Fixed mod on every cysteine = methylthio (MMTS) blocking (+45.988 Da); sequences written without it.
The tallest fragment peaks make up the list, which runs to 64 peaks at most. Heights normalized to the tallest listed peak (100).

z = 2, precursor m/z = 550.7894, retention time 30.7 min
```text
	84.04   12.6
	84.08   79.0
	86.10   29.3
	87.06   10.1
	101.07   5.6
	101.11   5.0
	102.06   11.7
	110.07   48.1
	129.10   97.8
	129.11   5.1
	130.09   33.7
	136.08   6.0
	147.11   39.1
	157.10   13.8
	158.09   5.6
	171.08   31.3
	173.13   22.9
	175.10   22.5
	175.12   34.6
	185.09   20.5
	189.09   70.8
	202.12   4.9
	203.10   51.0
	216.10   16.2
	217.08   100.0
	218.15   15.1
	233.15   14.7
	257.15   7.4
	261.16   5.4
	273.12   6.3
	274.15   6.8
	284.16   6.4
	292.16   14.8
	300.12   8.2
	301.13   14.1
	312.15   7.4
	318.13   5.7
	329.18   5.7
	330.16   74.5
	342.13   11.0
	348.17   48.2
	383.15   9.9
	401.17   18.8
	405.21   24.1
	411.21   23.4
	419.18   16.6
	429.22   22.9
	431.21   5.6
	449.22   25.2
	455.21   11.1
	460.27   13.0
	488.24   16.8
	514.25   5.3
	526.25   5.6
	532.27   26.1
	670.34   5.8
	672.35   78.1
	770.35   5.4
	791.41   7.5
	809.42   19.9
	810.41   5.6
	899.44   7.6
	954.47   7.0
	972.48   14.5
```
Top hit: KYHPDELAK [very high, 99%]
PTMs: none
Precursor error: -1.8 ppm
Intensity explained: 45%
Cleavages seen: 7 of 8
Protein match: Glucokinase-1 (GLK1, P17709)
Taxon: Saccharomyces cerevisiae
Measured neutral mass: 1099.564 Da
Order not shown by the fragments: P4-D5
Peak labels: imm. E-H2O = 84.04, imm. K-NH3 = 84.08, imm. L/I = 86.10, a1 = 101.11, imm. E = 102.06, imm. H = 110.07, y1-H2O = 129.10, y1-NH3 = 130.09, imm. Y = 136.08, y1 = 147.11, y2 = 218.15, b2-H2O = 274.15, b2 = 292.16, b5-H2O++ = 312.15, PDE internal = 342.13, y7++ = 405.21, b3-H2O = 411.21, b3 = 429.22, y4 = 460.27, PDELA internal = 526.25, y6 = 672.35, b6 = 770.35, y7-H2O = 791.41, y7 = 809.42, b8 = 954.47, y8 = 972.48

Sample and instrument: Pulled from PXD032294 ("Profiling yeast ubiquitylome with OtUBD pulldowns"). This one is from Saccharomyces cerevisiae. The sample: material: whole cell lysate, affinity pulldown eluate; medium: YPD; time: mid-exponential phase. Cleaved with trypsin. Instrument | Q Exactive.